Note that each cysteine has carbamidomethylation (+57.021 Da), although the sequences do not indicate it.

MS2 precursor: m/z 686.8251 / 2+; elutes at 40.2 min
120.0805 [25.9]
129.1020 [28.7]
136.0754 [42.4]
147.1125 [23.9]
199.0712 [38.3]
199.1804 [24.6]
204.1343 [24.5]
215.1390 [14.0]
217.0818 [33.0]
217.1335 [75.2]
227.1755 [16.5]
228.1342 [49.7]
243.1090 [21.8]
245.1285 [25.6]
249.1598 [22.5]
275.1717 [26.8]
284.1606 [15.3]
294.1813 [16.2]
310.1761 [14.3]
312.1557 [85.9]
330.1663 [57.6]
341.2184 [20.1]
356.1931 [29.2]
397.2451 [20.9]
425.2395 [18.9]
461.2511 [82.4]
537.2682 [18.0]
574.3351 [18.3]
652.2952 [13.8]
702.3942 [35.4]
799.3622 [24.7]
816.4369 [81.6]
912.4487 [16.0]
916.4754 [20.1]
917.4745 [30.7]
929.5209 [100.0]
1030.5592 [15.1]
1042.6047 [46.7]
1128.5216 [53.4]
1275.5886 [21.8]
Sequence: PFSELFDNEFK
Estimated confidence: very strong
Formula: C65H89N13O20 | Theoretical neutral mass: 1371.6347 Da | Mass error: +0.7 ppm | Backbone bonds with an ion: 8 of 10 | Protein: Co-chaperone DjlA N-terminal domain-containing protein (Fjoh_0532, A5FMJ4) | Position in protein: 2-12 | Observed mass: 1371.636 Da | Residues the ladder does not order: S3-E4, N8-E9
Assigned peaks: 120.0805 imm. F; 129.1020 y1-H2O; 147.1125 y1; 217.1335 a2; 245.1285 b2; 294.1813 y2; 537.2682 y4; 652.2952 y5; 799.3622 y6; 912.4487 y7; 1128.5216 y9; 1275.5886 y10
Likely also present: ESIILNGAIWAGK (2+), giving 204.1343 y2; 217.0818 b2; 275.1717 y3; 330.1663 b3; 461.2511 y4; 574.3351 y5; 702.3942 y7; 816.4369 y8; 929.5209 y9; 1042.6047 y10

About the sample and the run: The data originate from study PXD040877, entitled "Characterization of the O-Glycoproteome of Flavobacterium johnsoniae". Species of origin: Flavobacterium johnsoniae UW101. Sample details: strain: UW101; extract: SDS-PAGE gel bands, trypsin digest. Proteins were subjected to digestion with trypsin. What were the spectra measured on? Orbitrap Fusion Lumos.